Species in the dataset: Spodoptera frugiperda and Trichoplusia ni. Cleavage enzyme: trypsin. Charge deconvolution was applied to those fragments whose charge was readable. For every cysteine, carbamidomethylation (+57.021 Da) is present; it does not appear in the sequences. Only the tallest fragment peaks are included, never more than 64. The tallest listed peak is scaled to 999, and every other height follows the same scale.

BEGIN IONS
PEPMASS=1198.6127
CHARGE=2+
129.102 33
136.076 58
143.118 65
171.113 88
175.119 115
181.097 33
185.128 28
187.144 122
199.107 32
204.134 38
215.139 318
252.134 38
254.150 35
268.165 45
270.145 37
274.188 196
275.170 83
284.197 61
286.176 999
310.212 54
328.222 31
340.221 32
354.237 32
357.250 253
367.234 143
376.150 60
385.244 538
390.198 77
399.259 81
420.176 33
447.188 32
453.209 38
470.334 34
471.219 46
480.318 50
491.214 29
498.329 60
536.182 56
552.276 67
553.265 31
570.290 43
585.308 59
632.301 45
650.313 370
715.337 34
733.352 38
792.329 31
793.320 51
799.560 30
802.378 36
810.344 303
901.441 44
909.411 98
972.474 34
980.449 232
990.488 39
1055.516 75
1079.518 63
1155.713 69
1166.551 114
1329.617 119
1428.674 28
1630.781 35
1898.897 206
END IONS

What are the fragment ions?
ion	m/z
y1-H2O	129.102
imm(Y)	136.076
internal AV-CO	143.118
internal AV	171.113
internal PT-H2O	181.097
internal LA	185.128
a2	187.144
internal PT	199.107
y2	204.134
b2	215.139
internal PTA-H2O	252.134
b3-H2O	268.165
internal PTA	270.145
y3	275.170
internal LAV	284.197
b3	286.176
internal VIP	310.212
a4	357.250
b4-H2O	367.234
internal PYD	376.150
b4	385.244
y4	390.198
internal PYDA	447.188
a5	470.334
internal PTAGGS	471.219
b5-H2O	480.318
b5	498.329
internal CPYD	536.182
y5	553.265
y6-H2O	632.301
y6	650.313
y7-H2O	792.329
y7-NH3	793.320
y7	810.344
y8	909.411
y9	980.449
y10	1079.518
y11	1166.551
y12	1329.617
y13	1428.674
y19	1898.897

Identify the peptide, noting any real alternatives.
  TLAVIPTAGGSVYSVAVCPYDAGK (prob. 99%)

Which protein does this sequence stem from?
SFRICE_001170 (SFRICE_001170, A0A2H1WS83, Spodoptera frugiperda), residues 512 to 535 (other genes whose proteins hold it: 1).

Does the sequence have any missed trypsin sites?
Zero missed sites.